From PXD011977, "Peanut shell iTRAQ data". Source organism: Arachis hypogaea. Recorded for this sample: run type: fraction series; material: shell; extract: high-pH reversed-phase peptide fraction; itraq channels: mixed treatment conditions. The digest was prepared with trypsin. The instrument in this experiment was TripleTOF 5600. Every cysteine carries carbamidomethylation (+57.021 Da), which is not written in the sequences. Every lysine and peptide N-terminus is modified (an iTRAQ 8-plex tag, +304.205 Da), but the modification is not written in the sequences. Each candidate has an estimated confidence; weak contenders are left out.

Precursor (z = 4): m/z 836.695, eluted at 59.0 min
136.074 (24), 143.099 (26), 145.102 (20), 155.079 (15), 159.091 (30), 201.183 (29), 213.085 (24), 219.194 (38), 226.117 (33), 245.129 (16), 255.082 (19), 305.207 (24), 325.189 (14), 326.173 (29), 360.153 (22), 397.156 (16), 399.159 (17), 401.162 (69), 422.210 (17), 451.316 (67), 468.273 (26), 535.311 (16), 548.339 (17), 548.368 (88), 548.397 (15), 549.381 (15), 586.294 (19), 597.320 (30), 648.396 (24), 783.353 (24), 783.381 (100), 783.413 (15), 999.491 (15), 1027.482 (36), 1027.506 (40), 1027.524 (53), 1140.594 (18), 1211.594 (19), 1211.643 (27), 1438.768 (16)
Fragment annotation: 451.316 (y1), 548.368 (y2), 468.273 (b1), 597.320 (b2), 783.381 (b4), 1027.506 (b6), 1140.594 (b7), 1211.643 (b8), 1438.768 (b10), 213.085 (PD internal), 226.117 (PGA internal), 245.129 (PF internal), 325.189 (LNP internal), 136.074 (imm Y), 159.091 (imm W)
Proposed peptide: YEGEPFLAQVWPGAVNFPDFLNPK, probable, 90%
Observed mass: 3342.751 Da | Order taken from the database: G3-E4, P5-F6, Q9-V10, W11-N22